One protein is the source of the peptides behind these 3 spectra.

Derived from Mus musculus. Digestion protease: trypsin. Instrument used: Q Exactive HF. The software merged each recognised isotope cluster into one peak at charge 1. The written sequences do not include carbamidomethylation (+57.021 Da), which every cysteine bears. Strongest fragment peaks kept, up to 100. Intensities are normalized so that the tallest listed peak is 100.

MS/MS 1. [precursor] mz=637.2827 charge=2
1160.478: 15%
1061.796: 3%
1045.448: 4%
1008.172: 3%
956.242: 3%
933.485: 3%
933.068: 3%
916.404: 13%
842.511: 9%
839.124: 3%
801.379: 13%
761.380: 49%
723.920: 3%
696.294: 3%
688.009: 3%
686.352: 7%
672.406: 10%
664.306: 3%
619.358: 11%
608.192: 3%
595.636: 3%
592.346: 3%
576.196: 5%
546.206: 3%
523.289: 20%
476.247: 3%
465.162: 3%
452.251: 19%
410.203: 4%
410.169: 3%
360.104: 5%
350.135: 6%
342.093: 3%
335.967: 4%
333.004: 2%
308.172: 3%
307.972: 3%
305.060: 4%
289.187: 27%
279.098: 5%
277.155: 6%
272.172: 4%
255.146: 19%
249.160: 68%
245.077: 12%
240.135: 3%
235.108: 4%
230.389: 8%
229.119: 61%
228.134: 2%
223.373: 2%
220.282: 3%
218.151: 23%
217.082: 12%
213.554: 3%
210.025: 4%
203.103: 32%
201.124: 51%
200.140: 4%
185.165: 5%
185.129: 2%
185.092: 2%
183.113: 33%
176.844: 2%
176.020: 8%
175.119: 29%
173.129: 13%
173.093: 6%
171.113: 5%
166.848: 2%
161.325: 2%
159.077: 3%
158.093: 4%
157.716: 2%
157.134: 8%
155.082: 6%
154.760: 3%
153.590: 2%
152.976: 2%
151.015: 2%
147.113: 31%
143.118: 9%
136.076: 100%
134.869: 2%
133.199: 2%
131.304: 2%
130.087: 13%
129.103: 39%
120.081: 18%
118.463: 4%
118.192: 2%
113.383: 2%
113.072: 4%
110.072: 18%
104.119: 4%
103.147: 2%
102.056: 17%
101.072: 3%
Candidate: LDEDDYAYAAK, high, 99%
Assigned peaks: imm E = 102.06, y1-H2O = 129.10, y1-NH3 = 130.09, imm Y = 136.08, y1 = 147.11, y2-H2O = 200.14, a2 = 201.12, y2 = 218.15, b2 = 229.12, y3 = 289.19, int DED-H2O = 342.09, int DYA = 350.14, int DED = 360.10, y4 = 452.25, int DDYA = 465.16, y5 = 523.29, y6 = 686.35, y7 = 801.38, y8 = 916.40, y9 = 1045.45, y10 = 1160.48

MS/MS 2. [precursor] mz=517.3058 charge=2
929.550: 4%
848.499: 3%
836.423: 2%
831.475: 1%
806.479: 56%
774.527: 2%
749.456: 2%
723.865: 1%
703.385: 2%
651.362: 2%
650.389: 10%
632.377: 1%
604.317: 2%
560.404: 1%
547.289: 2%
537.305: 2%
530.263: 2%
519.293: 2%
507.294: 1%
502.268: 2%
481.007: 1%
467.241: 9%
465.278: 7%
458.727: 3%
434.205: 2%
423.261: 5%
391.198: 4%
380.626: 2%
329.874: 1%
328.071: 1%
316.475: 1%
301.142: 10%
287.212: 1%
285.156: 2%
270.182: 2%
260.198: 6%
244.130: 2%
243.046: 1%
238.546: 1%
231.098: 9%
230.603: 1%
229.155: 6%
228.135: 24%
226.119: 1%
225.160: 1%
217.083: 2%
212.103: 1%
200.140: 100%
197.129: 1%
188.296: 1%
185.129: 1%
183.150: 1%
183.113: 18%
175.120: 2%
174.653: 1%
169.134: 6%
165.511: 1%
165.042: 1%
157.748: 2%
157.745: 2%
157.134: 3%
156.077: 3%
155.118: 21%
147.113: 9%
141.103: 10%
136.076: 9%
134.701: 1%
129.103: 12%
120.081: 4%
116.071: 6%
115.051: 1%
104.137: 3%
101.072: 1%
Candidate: NIGVLNYLK, high, 99%
Assigned peaks: y1-H2O = 129.10, imm Y = 136.08, y1 = 147.11, a2 = 200.14, b2 = 228.14, y2 = 260.20, int IGV = 270.18, b3 = 285.16, int LNY = 391.20, y3 = 423.26, y4-H2O = 519.29, y4 = 537.31, y5 = 650.39, y6 = 749.46, y7 = 806.48

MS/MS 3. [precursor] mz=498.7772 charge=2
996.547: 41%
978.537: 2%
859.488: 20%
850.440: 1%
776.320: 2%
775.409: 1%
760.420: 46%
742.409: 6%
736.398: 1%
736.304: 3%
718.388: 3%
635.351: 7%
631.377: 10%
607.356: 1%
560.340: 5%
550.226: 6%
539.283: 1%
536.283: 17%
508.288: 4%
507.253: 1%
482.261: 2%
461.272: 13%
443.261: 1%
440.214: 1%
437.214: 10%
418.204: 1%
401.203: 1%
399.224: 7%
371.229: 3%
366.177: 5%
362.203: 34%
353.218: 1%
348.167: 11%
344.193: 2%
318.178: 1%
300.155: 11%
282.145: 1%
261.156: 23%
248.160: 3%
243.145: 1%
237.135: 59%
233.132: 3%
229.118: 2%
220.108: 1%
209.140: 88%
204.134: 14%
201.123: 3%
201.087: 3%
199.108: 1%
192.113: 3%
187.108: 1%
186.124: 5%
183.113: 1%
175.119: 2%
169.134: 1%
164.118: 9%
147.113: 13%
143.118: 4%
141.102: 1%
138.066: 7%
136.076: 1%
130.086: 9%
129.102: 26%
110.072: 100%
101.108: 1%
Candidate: HVEAVVTGGK, high, 99%
Assigned peaks: imm K = 101.11, imm H = 110.07, y1-H2O = 129.10, y1-NH3 = 130.09, y1 = 147.11, int VT-H2O = 183.11, y2-H2O = 186.12, y2-NH3 = 187.11, int EA = 201.09, int VT = 201.12, y2 = 204.13, a2 = 209.14, int VE = 229.12, b2 = 237.14, y3-H2O = 243.15, y3 = 261.16, int VEA-H2O = 282.15, int VEA = 300.16, b6++ = 318.18, y4-H2O = 344.19, b3-H2O = 348.17, y4 = 362.20, b3 = 366.18, int AVVT = 371.23, int VEAV = 399.22, b4 = 437.21, y5-H2O = 443.26, y5 = 461.27, a5 = 508.29, b5 = 536.28, y6 = 560.34, a6 = 607.36, y7 = 631.38, b6 = 635.35, b7-H2O = 718.39, b7 = 736.40, y8-H2O = 742.41, y8 = 760.42, b8-H2O = 775.41, b9 = 850.44, y9 = 859.49, prec = 996.55

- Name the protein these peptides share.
  TATA box-binding protein-associated factor RNA polymerase I subunit A (Taf1a, P97357).

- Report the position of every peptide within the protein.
  HVEAVVTGGK (37-46), NIGVLNYLK (128-136), LDEDDYAYAAK (202-212).

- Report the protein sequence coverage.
  Sequence coverage: 30/453 residues, 7%.